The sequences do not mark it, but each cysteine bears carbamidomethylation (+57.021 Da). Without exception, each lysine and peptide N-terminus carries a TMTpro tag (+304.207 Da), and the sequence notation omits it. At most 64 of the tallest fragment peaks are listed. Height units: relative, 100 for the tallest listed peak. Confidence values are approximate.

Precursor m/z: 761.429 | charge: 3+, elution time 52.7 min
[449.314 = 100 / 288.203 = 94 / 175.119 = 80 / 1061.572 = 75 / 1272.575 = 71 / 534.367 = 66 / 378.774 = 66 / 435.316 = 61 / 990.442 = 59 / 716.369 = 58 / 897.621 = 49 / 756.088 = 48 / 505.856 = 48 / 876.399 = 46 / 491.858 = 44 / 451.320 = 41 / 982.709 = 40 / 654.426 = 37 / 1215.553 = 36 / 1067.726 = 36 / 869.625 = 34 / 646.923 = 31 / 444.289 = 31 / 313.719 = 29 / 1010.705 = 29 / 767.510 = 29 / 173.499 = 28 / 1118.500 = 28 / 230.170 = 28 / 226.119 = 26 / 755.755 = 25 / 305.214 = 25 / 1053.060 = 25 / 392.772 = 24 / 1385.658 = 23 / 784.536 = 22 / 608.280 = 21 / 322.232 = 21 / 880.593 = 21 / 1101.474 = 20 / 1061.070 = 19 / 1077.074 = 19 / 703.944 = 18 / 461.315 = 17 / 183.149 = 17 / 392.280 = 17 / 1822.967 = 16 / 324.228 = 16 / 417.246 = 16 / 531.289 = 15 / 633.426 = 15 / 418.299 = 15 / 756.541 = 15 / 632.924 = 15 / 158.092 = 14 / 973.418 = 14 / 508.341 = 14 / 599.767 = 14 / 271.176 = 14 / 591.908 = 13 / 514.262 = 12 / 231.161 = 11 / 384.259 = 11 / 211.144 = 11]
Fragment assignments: y1 +R 175.119; y2 +L 288.203; y3 +E 417.246; y4 +N 531.289; y6 +GQ 716.369; y7 +C 876.399; y8 +N 990.442; y9 +Q 1118.500; y10 +P 1215.553; y10²⁺ 608.280; y11 +G 1272.575; y12 +I 1385.658; b1 +R 461.315; b1²⁺ 231.161; b4 +PII 784.536; b4²⁺ 392.772; b5 +L 897.621; b5²⁺ 449.314; b6 +I 1010.705; b6²⁺ 505.856; b7 +G 1067.726; b7²⁺ 534.367; b9²⁺ +PQ 646.923; b10²⁺ +N 703.944; y1-NH3 158.092; y2-NH3 271.176; y4-NH3 514.262; y8-NH3 973.418; y9-NH3 1101.474; y10-NH3²⁺ 599.767; b3-NH3 654.426; b4-NH3 767.510; b4-NH3²⁺ 384.259; b5-NH3 880.593; a4 756.541; a5 869.625; a6 982.709; p-NH3³⁺ 755.755; int PI-CO 183.149; int PI 211.144; int PQ 226.119; int PII 324.228; tag ion 305.214; p-NH3³⁺ iso1 756.088
Sequences that fit:
#1 RPIILIGPQNCGQNELR, almost certain
Mods: only the fixed ones
Molecular formula: C92[13C]7H169N29[15N]2O28S
Cleavages seen: 13 of 16
Protein match: Protein PALS1 (Pals1, B4F7E7)
Residues: 480-496
Protein's organism: Rattus norvegicus
Measured neutral mass: 2281.265 Da
Residues the ladder does not order: P2-I4, G12-Q13

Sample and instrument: Organism of origin: Rattus norvegicus. Sample details: material: whole brain. Digest: trypsin. MS/MS on Orbitrap Fusion, fragmentation by HCD.